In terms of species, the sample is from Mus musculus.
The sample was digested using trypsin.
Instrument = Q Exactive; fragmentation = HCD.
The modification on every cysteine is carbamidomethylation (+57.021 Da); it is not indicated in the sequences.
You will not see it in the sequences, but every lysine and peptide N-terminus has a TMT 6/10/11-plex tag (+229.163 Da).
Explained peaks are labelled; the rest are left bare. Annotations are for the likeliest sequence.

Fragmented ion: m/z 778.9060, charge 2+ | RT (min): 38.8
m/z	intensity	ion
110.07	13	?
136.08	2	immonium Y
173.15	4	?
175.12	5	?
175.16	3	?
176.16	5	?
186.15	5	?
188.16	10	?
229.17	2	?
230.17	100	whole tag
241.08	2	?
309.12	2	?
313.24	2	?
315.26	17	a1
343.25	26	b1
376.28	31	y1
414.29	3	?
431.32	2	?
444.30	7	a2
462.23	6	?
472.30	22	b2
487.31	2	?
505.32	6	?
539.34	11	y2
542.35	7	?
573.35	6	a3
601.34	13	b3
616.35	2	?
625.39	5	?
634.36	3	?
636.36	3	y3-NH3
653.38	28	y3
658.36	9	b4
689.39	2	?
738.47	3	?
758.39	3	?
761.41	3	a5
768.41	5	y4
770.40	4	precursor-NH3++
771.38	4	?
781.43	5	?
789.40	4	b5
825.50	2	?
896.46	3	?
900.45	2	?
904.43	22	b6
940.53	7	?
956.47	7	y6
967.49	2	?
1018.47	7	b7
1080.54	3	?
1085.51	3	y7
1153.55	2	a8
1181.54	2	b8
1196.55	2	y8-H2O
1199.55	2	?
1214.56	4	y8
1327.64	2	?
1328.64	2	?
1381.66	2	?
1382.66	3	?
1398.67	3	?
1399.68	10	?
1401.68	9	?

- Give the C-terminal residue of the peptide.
  Lysine, written K.

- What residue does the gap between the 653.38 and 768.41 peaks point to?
  Observed 115.03, residue mass 115.03, matched to aspartate (D).

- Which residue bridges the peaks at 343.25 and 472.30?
  Subtraction gives 129.05, which matches the residue mass of glutamate (E) (129.04).

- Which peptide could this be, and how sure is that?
  - LEEGMDNYK	confident

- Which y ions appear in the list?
  y1, y2, y3, y4, y6, y7 and y8.

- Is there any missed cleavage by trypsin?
  Zero missed sites.

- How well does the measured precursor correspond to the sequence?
  Expected m/z 778.9052; deviation +1.1 ppm.